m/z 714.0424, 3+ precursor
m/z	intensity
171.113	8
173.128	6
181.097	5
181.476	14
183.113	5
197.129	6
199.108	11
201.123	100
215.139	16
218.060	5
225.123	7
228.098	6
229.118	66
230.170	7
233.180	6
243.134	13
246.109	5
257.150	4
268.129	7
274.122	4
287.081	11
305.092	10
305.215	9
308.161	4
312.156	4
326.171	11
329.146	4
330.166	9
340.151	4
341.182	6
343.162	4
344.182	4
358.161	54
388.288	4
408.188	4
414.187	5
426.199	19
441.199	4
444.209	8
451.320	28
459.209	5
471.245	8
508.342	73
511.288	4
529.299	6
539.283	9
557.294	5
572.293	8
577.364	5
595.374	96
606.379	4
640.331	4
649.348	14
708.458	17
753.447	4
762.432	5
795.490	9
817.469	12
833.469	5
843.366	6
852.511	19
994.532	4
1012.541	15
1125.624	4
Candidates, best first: {"DLELTPTSGTLC(+57.02)GSLSGK(+304.21)": "99%"}
Precursor error: -0.0 ppm | Cleavages seen: 12 of 17 | Species: Mus musculus | Observed mass: 2139.105 Da | Residues the ladder does not order: D1-L2, P6-T10
Fragment ions:
171.113	int. TP-CO
181.097	int. TP-H2O
197.129	int. LT-H2O
199.108	int. TP
201.123	a2
215.139	int. LT
218.060	int. C(+57.02)G
225.123	int. LE-H2O
228.098	int. TSG-H2O
229.118	b2
243.134	int. LE
246.109	int. TSG
274.122	int. LC(+57.02)
287.081	int. C(+57.02)GS-H2O
305.092	int. C(+57.02)GS
305.215	cleaved tag
326.171	int. ELT-H2O
330.166	a3
340.151	b3-H2O
343.162	int. PTSG
344.182	int. ELT
358.161	b3
444.209	int. PTSGT
451.320	y1
471.245	b4
508.342	y2
557.294	int. PTSGTL
572.293	b5
577.364	y3-H2O
595.374	y3
708.458	y4
795.490	y5
852.511	y6
994.532	y7-H2O
1012.541	y7
1125.624	y8

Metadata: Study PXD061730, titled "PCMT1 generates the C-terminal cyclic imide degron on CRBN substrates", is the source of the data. Organisms in this study: Homo sapiens and Mus musculus. Cleaved with trypsin. The spectra come from Orbitrap Eclipse, and fragmentation was by HCD.